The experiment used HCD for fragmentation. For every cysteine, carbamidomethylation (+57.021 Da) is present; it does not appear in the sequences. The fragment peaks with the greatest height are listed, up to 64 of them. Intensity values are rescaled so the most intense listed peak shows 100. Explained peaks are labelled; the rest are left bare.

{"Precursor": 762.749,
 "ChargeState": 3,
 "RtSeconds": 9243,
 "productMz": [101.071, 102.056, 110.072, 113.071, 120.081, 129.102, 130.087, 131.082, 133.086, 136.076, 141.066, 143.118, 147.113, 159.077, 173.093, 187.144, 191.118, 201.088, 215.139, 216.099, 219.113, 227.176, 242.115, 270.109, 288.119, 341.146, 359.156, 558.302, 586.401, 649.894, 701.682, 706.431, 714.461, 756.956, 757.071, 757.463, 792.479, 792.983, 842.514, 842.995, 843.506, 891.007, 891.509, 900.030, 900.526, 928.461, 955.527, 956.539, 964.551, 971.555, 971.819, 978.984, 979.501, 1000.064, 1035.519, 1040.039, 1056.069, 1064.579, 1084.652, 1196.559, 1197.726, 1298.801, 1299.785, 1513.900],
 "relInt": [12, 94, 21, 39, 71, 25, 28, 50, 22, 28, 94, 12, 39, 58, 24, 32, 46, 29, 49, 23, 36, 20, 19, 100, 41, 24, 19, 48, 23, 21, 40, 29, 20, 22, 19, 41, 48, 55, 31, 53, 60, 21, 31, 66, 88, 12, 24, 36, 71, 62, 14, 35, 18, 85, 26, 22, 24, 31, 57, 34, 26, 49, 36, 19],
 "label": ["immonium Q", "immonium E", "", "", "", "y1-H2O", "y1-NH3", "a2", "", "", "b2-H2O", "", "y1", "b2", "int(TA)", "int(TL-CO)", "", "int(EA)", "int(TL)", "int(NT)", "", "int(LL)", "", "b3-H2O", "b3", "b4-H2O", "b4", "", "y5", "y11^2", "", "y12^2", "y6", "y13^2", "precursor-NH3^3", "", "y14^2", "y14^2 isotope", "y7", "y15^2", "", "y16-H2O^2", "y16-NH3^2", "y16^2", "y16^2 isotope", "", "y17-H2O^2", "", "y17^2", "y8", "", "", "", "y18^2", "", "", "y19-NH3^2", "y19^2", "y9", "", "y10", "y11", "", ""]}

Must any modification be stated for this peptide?
No modification to report.

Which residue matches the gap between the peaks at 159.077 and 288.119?
A difference of 129.042 is observed; it matches glutamate (E), residue mass 129.043.

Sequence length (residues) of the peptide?
The peptide is 21 residues long.

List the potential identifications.
GTEAENTATLTLLEQQGLIRK [secure]